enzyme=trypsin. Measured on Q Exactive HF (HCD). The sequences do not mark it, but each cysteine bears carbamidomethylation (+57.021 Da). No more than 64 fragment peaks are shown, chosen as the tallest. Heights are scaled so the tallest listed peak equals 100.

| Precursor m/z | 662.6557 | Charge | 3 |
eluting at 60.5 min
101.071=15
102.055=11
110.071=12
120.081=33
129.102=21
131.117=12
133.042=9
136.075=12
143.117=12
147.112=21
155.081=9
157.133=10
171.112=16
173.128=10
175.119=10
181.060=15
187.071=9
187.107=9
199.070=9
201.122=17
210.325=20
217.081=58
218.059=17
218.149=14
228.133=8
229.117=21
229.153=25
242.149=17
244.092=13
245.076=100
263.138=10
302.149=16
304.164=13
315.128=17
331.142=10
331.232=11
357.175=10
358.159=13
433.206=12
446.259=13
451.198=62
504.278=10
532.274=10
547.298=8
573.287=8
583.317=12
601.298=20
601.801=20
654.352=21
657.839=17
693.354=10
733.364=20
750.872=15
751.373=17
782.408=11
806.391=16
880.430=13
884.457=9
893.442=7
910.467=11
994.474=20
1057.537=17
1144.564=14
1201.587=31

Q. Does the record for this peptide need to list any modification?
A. None to report.

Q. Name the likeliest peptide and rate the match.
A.
* DELQDALGSFQQAHDLAK (very strong, 99%)

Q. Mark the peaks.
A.
101.07	immonium Q
102.06	immonium E
110.07	immonium H
120.08	immonium F
129.10	y1-H2O
143.12	internal LG-CO
147.11	y1
171.11	internal LG
187.07	internal DA
201.12	y2-NH3
217.08	a2
218.15	y2
229.12	internal DL
242.15	internal LQ
244.09	internal QD
245.08	b2
315.13	internal QDA
331.23	y3
357.18	internal LQD
358.16	b3
446.26	y4
583.32	y5
601.30	y11²⁺
601.80	y11²⁺+i
654.35	y6
657.84	y12²⁺
693.35	y13²⁺
750.87	y14²⁺
751.37	y14²⁺+i
782.41	y7
806.39	y15-NH3²⁺
893.44	y8-NH3
910.47	y8
1057.54	y9
1144.56	y10
1201.59	y11

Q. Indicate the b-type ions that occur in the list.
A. b2 and b3.